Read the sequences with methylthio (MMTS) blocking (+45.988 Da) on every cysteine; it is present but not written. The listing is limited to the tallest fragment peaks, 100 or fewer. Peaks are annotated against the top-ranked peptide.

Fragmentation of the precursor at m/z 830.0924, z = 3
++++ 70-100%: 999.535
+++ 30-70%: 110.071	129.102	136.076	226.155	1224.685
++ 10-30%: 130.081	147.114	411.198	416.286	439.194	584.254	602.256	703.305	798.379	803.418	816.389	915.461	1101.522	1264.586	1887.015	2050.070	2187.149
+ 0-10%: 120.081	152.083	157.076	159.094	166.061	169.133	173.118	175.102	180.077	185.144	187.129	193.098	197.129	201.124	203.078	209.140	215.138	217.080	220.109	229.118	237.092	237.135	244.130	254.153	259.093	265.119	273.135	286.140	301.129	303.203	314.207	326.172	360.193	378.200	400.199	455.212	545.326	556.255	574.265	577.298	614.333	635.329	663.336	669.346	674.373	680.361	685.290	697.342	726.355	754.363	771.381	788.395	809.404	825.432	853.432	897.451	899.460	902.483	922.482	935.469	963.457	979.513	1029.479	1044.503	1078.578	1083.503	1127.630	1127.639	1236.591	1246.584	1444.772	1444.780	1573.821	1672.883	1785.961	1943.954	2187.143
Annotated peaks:
y1 +K	147.114
y3 +GV	303.203
y4 +L	416.286
y5 +E	545.326
y6 +E	674.373
y7 +E	803.418
y8 +V	902.483
y9 +P	999.535
y10 +K	1127.630
y11 +P	1224.685
y13 +GY	1444.772
y14 +E	1573.821
y15 +V	1672.883
y16 +L	1785.961
y17 +T	1887.015
y18 +Y	2050.070
y19 +H	2187.143
b4	439.194
b5 +Y	602.256
b6 +T	703.305
b7 +L	816.389
b8 +V	915.461
b9 +E	1044.503
b10 +G	1101.522
b11 +Y	1264.586
b17	1943.954
y1-H2O	129.102
b5-H2O	584.254
b6-H2O	685.290
b7-H2O	798.379
b8-H2O	897.451
b10-H2O	1083.503
b11-H2O	1246.584
a4	411.198
a5	574.265
a7	788.395
a11	1236.591
PV-CO internal	169.133
PV internal	197.129
VE-CO internal	201.124
VH-CO internal	209.140
TL internal	215.138
PK internal	226.155
VE internal	229.118
VH internal	237.135
EE internal	259.093
YT internal	265.119
HY-CO internal	273.135
VEG internal	286.140
HY internal	301.129
TLV internal	314.207
PVE internal	326.172
YTL-H2O internal	360.193
YTL internal	378.200
VHY internal	400.199
PVEE internal	455.212
PKPVEE internal	680.361
PVEEEL internal	697.342
imm(H)	110.071
imm(Y)	136.076
Sequence: SDVHYTLVEGYPKPVEEELGVK [99%]
Theoretical neutral mass: 2487.2533 Da
Mass error: +0.8 ppm
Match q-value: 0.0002
Observed mass: 2487.255 Da
Residues whose order the peaks leave open: S1-V3, G20-V21

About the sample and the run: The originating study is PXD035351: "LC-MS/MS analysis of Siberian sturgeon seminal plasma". Taxon: Acipenser baerii. Recorded for this sample: material: seminal plasma; treatment: LH-RH injection. The digesting enzyme was trypsin. The mass spectrometer used for acquisition was Orbitrap Exploris 480.